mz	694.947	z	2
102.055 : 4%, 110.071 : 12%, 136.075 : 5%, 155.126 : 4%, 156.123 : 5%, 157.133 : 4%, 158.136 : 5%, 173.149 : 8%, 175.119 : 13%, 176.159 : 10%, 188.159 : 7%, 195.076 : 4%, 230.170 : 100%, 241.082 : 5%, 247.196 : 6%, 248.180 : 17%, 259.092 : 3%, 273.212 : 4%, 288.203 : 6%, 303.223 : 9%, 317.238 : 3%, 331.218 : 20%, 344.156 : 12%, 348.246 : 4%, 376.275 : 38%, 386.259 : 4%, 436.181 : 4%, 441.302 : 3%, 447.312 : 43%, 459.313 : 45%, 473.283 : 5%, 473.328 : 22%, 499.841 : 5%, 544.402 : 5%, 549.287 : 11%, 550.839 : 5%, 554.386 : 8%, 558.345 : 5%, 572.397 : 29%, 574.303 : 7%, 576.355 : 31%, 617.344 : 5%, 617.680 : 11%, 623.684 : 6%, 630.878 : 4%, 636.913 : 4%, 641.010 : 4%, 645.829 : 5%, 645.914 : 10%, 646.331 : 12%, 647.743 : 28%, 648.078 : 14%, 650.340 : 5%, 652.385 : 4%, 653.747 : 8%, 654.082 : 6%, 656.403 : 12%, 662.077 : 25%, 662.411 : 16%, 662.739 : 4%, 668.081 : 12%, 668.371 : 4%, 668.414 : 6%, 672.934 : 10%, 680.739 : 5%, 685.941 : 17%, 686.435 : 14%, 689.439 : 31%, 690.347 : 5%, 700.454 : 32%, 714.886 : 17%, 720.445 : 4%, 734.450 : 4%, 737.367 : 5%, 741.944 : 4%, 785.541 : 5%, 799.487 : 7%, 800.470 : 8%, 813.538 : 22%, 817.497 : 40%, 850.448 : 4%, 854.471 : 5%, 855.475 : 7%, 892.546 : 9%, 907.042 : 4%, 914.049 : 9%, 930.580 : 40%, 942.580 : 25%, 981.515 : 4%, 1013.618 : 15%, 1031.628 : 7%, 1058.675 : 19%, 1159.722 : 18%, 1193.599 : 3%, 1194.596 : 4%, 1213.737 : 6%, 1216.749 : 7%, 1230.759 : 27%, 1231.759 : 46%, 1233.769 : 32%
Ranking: {"TK(tmt)IQLEAK(tmt)": "99%"}
Modified residues: a TMT 6/10/11-plex tag on K2 and a TMT 6/10/11-plex tag on K8 | Calculated mass: 1387.8804 Da | Share of listed intensity explained: 45% | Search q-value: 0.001 | Precursor neutral mass: 1387.879 Da
Interpreted peaks: y1 at 376.275, y2 at 447.312, y3 at 576.355, y4 at 689.439, y5 at 817.497, y6 at 930.580, b2 at 459.313, b3 at 572.397, b4 at 700.454, b5 at 813.538, b6 at 942.580, b7 at 1013.618, y3-H2O at 558.345, y5-H2O at 799.487, y5-NH3 at 800.470, b2-H2O at 441.302, b3-H2O at 554.386, a3 at 544.402, a5 at 785.541, p-H2O²⁺ at 685.941, p-NH3²⁺ at 686.435, immonium E at 102.055, tag ion at 230.170

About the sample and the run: organism=Mus musculus. Sample conditions: strain: C57BL/6J; material: quadriceps muscle; extract: TiO2 phosphopeptide enrichment (acetyl-lysine flow-through); sex: male; mixed groups: young, aged, aged + Corylin, pooled reference. Proteolytic enzyme: trypsin. MS used: Orbitrap Fusion Lumos.